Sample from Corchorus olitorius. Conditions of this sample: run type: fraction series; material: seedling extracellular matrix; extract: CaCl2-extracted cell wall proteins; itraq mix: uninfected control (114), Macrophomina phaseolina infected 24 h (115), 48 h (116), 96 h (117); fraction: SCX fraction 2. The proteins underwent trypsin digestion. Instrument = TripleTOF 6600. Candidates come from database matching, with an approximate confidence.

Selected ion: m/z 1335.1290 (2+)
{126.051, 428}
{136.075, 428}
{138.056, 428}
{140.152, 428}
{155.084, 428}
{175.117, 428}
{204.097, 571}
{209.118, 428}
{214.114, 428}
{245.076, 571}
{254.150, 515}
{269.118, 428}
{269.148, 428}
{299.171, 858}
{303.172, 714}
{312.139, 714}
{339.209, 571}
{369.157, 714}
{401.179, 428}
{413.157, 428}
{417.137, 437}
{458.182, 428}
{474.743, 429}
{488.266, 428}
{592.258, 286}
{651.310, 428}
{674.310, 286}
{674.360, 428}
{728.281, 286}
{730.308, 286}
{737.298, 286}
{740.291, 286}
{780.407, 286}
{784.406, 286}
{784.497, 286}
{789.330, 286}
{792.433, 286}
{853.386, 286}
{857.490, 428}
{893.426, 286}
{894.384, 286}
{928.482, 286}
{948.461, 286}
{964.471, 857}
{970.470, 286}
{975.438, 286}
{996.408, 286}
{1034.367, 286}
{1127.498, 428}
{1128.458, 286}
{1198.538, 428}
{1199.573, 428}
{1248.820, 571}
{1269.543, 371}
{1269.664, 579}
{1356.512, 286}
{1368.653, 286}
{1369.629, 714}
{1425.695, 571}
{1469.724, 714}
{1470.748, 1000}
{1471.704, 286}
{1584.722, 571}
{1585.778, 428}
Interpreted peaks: [(299.171, "b4"), (964.471, "y8"), (303.172, "y2"), (1469.724, "y13"), (1584.722, "y14"), (254.150, "VGP internal"), (417.137, "WDD internal"), (136.075, "imm Y"), (175.117, "y1"), (488.266, "y4"), (651.310, "y5"), (1127.498, "y20-H2O++"), (1198.538, "y10"), (784.406, "b9"), (893.426, "y7"), (970.470, "b10"), (1368.653, "y12"), (1471.704, "b15")]
Peptide call: AAVGVGPMTWDDTVAAYAQNYANQR 99%
Modified residues: none
Elemental formula: C116H173N33O38S
Calculated monoisotopic mass: 2668.2340 Da
Share of listed intensity explained: 31%
Backbone bonds with an ion: 13 of 24
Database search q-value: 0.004
Protein: Pathogenesis-related protein 1 (COLO4_17813, A0A1R3JBH6)
Location: 40-64
Protein's organism: Corchorus olitorius
Order not shown by the fragments: A1-G4, V5-T9, V14-A15, A16-Y17, Q19-N20, A22-N23